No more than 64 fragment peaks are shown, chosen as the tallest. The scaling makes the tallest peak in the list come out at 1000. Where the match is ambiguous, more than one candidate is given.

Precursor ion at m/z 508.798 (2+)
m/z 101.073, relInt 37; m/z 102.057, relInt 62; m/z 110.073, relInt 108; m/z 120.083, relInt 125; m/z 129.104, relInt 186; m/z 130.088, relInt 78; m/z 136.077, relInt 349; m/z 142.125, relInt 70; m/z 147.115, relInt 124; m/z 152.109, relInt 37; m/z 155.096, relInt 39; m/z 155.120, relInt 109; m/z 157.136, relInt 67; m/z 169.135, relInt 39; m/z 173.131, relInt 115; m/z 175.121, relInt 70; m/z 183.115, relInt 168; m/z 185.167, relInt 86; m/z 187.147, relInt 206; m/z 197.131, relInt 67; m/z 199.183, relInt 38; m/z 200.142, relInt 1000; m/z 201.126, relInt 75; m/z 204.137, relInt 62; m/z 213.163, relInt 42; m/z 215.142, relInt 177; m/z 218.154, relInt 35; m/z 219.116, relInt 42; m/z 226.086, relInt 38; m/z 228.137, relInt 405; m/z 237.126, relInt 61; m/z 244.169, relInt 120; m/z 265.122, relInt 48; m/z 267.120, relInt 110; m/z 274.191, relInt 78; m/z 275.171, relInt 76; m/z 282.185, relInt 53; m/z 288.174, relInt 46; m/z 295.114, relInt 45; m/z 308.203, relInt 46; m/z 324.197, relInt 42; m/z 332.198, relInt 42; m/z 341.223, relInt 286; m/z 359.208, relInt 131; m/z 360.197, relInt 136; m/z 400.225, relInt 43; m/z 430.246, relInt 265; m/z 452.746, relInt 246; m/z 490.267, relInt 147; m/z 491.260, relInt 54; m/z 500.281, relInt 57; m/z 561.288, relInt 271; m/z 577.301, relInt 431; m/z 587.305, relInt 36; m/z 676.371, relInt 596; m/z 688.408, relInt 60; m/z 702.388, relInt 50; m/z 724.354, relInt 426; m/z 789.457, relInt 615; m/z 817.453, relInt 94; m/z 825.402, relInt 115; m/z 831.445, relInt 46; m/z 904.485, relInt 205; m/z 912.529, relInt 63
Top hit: NLLVSSQGAK [confident, 99%]
Calculated monoisotopic mass: 1015.5662 Da | Intensity explained: 48% | Backbone bonds with an ion: 7 of 9 | Source protein: Arginine--tRNA ligase (argS, A0ABS7V4N9) | Protein's organism: Leuconostoc gelidum
Peak labels:
* 147.115 = y1 +K
* 218.154 = y2 +A
* 275.171 = y3 +G
* 490.267 = y5 +SQ
* 577.301 = y6 +S
* 676.371 = y7 +V
* 789.457 = y8 +L
* 228.137 = b2 +NL
* 341.223 = b3 +L
* 129.104 = y1-H2O
* 130.088 = y1-NH3
* 201.126 = y2-NH3
* 237.126 = y5-NH3 2+
* 324.197 = b3-NH3
* 200.142 = a2
* 500.281 = p-NH3 2+
* 185.167 = internal LV-CO
* 213.163 = internal LV
* 101.073 = Q immonium

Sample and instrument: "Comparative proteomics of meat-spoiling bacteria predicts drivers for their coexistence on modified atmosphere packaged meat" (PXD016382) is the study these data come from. Conditions of this sample: material: bacterial cells; medium: meat simulation medium; time: exponential growth phase. Digestion protease: trypsin. Peptides were fragmented with HCD and the spectra were recorded on Q Exactive HF-X.